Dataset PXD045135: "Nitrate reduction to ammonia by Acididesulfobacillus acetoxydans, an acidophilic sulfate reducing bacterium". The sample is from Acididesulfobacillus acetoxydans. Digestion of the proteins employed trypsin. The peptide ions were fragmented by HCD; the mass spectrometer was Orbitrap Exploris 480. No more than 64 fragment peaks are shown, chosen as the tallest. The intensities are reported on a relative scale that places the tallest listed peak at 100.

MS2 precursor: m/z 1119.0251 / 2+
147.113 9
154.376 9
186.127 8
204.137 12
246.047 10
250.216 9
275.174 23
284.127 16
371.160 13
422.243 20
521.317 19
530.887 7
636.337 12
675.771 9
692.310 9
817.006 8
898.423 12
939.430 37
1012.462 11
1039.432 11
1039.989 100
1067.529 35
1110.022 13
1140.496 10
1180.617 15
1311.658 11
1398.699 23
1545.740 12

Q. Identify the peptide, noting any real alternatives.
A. ASPGESYFSMIKGMDDVFAGK
Estimated probability: 0.99

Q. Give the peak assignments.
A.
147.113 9 y1
154.376 9 ?
186.127 8 y2-H2O
204.137 12 y2
246.047 10 ?
250.216 9 ?
275.174 23 y3
284.127 16 int. PGE
371.160 13 int. SPGE
422.243 20 y4
521.317 19 y5
530.887 7 ?
636.337 12 y6
675.771 9 ?
692.310 9 ?
817.006 8 ?
898.423 12 y16^2
939.430 37 y9
1012.462 11 ?
1039.432 11 b10-H2O
1039.989 100 y19^2
1067.529 35 y10
1110.022 13 p-H2O^2
1140.496 10 ?
1180.617 15 y11
1311.658 11 y12
1398.699 23 y13
1545.740 12 y14

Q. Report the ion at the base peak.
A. At m/z 1039.989 the ion is y19^2, which denotes the last 19 residues (PGESYFSMIKGMDDVFAGK), charge 2+.

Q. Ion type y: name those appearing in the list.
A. y1, y2, y3, y4, y5, y6, y9, y10, y11, y12, y13, y14, y16 and y19.